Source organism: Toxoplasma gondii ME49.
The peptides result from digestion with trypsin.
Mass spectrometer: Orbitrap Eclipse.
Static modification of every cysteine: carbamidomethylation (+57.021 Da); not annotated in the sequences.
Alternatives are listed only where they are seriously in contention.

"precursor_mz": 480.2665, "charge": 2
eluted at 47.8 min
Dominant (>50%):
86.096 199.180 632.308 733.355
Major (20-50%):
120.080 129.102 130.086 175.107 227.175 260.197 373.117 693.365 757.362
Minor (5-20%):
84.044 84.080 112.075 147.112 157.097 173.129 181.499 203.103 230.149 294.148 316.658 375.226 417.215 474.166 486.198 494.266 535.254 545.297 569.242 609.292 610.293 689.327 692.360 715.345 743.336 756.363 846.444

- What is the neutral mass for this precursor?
  Neutral mass = 2 × (m/z − 1.00728) = 958.518 Da.

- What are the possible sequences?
  LLTPCDLK [99%]

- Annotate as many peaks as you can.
  84.080: imm. K-NH3; 86.096: imm. L/I; 129.102: y1-H2O; 130.086: y1-NH3; 147.112: y1; 199.180: a2; 227.175: b2; 260.197: y2; 316.658: y5++; 373.117: PCD internal; 375.226: y3; 474.166: TPCD internal; 486.198: PCDL internal; 535.254: y4; 632.308: y5; 715.345: y6-H2O; 733.355: y6; 846.444: y7

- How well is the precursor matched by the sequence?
  The mass error is +2.8 ppm, as the calculated m/z is 480.2652.

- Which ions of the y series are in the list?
  y1, y2, y3, y4, y5, y6 and y7.

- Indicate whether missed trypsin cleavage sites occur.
  Zero.